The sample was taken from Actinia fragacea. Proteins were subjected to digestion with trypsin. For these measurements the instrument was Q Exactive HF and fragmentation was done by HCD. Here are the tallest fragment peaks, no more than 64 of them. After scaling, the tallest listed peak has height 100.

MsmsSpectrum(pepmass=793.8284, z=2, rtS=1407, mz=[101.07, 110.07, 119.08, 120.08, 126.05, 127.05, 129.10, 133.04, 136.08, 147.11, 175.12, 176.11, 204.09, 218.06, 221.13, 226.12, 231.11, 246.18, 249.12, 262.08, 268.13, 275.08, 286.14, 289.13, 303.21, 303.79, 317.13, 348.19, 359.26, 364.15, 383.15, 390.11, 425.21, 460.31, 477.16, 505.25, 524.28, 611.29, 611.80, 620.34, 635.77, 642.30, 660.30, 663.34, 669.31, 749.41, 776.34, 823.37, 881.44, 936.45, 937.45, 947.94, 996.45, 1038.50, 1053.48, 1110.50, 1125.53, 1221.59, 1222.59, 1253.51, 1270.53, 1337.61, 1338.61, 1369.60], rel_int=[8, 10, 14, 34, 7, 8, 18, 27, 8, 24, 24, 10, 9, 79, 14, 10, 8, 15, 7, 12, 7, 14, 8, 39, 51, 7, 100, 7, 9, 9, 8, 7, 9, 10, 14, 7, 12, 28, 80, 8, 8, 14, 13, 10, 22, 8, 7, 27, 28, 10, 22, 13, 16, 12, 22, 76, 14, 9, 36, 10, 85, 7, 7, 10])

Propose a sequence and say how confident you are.
C[+57.0215]GVC[+57.0215]GGDSSSC[+57.0215]TLVK
Posterior probability: 99%
Runners-up: none in contention

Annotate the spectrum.
129.10 y1-H2O
133.04 a1
147.11 y1
218.06 b2
246.18 y2
262.08 internal-C[+57.0215]T
275.08 internal-C[+57.0215]GG
289.13 a3
317.13 b3
359.26 y3
390.11 internal-C[+57.0215]GGD
460.31 y4
477.16 b4
620.34 y5
635.77 y12++
881.44 y8
996.45 y9
1053.48 y10
1110.50 y11
1253.51 y12-NH3
1270.53 y12
1369.60 y13